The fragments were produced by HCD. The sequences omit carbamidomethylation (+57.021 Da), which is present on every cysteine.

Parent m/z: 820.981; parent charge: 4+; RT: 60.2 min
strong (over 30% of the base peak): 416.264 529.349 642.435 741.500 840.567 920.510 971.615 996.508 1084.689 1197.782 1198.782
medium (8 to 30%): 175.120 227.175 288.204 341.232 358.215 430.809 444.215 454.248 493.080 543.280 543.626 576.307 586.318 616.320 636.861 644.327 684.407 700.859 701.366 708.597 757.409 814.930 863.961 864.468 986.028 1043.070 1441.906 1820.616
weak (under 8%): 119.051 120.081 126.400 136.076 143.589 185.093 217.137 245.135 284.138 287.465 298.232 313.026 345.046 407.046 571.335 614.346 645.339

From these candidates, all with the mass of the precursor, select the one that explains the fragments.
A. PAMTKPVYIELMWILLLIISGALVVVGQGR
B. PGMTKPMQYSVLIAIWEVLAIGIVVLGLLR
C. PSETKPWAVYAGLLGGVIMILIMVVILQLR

Selected: C, PSETKPWAVYAGLLGGVIMILIMVVILQLR.

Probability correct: 99%
Fragment annotation:
ion	m/z
imm. Y	136.076
y1	175.120
b2	185.093
int IM-CO	217.137
int LL	227.175
int IM	245.135
int PW	284.138
y2	288.204
int IMI	358.215
y3	416.264
int PWAV	454.248
y4	529.349
b5	543.280
y5	642.435
b12^2	644.327
b13^2	700.859
y6	741.500
b14^2	757.409
y7	840.567
b17^2	863.961
b17^2 iso1	864.468
b18^2	920.510
y8	971.615
b19^2	986.028
b9	996.508
y9	1084.689
y10	1197.782
y10 iso1	1198.782
y12	1441.906